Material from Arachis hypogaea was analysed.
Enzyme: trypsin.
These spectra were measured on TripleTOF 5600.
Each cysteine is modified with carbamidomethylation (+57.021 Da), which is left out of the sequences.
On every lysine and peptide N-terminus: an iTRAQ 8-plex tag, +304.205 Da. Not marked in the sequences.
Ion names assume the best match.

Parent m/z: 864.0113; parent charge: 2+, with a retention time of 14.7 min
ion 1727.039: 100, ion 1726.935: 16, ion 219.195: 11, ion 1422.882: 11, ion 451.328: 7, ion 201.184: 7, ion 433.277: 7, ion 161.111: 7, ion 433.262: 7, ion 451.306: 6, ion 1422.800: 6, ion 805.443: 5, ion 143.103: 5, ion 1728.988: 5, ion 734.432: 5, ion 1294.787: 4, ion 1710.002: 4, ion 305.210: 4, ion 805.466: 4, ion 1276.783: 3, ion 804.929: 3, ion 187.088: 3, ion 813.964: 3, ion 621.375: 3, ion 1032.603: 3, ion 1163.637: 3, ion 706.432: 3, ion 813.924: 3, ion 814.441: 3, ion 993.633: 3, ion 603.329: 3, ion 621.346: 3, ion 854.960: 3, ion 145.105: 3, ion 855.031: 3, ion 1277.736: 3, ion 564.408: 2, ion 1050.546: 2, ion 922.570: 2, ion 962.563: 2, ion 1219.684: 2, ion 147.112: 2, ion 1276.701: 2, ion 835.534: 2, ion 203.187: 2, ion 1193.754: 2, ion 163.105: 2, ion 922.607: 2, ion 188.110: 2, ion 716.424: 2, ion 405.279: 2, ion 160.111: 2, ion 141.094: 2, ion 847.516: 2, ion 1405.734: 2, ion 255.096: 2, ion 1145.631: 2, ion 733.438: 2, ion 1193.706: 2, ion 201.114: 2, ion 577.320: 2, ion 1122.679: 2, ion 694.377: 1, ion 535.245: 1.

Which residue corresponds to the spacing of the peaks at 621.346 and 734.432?
A residue mass of 113.084, that of leucine or isoleucine (L/I), matches the observed gap of 113.086.

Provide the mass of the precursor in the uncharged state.
The expression (m/z − 1.00728) × 2 evaluates to 1726.008 Da.

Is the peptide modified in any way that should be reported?
Modifications to report: none.

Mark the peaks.
y2+ = 564.408; y6+ = 922.570; y7+ = 993.633; y9+ = 1193.754; y10+ = 1294.787; b1+ = 433.277; b3+ = 621.346; b4+ = 734.432; b5+ = 805.466; b9+ = 1163.637; y10-H2O+ = 1276.783; b3-H2O+ = 603.329; b4-H2O+ = 716.424; b9-H2O+ = 1145.631; a1+ = 405.279; precursor-H2O++ = 855.031; precursor+ = 1727.039; whole tag = 305.210

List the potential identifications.
QTSIASGTLIK
Posterior probability: 0.99

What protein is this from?
Phosphotransferase (Ahy_A03g014503, A0A445DXW4), residues 230 to 240 (not unique: other genes encoding it, 3).

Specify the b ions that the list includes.
b1, b3, b4, b5 and b9.

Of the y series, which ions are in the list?
y2, y6, y7, y9 and y10.

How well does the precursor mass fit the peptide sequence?
Taking 864.0298 as the calculated m/z, the error equals -21.4 ppm.